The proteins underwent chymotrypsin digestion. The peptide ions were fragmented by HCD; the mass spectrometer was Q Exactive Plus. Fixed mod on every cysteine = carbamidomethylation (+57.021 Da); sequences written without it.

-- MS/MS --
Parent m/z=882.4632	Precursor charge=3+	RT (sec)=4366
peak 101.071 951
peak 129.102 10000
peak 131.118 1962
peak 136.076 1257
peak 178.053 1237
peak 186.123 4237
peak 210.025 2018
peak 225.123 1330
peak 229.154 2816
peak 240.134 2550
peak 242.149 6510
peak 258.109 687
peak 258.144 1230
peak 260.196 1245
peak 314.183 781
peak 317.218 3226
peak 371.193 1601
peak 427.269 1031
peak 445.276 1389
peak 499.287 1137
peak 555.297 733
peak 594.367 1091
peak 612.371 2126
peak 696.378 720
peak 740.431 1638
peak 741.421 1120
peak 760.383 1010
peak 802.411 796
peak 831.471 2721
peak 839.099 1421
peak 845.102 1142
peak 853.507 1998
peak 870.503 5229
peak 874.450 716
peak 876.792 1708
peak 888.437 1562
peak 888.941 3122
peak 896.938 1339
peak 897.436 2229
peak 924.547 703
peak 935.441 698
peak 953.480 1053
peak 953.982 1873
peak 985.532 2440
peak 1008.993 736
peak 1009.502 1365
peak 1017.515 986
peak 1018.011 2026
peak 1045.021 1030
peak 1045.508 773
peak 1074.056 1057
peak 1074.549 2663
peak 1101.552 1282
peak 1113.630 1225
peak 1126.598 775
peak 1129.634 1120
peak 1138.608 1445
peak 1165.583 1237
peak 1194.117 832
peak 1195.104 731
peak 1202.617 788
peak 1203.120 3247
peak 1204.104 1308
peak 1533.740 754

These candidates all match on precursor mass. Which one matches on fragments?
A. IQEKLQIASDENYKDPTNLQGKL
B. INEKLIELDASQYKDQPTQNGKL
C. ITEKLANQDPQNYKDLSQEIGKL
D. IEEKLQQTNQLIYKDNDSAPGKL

Final answer: A, IQEKLQIASDENYKDPTNLQGKL. b and y ions that find a matching peak: 21 for A, 2 for B, 3 for C and 3 for D.

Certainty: 99%
Fragment matches: 101.071 [imm(Q)] | 136.076 [imm(Y)] | 186.123 [GK internal] | 225.123 [b2-NH3] | 240.134 [EK-H2O internal] | 242.149 [b2] | 258.109 [QE internal] | 258.144 [EK internal] | 260.196 [y2] | 314.183 [QGK internal] | 317.218 [y3] | 371.193 [b3] | 427.269 [y4-H2O] | 445.276 [y4] | 499.287 [b4] | 555.297 [b10-NH3^2+] | 594.367 [b5-H2O] | 612.371 [b5] | 740.431 [b6] | 760.383 [y13^2+] | 853.507 [b7] | 870.503 [y8] | 876.792 [parent-NH3^3+] | 888.437 [b15^2+] | 888.941 [b15^2+ isotope] | 896.938 [y16^2+] | 897.436 [y16^2+ isotope] | 924.547 [b8] | 953.480 [y17^2+] | 953.982 [y17^2+ isotope] | 985.532 [y9] | 1008.993 [y18-NH3^2+] | 1009.502 [y18-NH3^2+ isotope] | 1017.515 [y18^2+] | 1018.011 [y18^2+ isotope] | 1074.056 [y19^2+] | 1074.549 [y19^2+ isotope] | 1113.630 [y10] | 1126.598 [b10] | 1194.117 [y21-NH3^2+] | 1202.617 [y21^2+]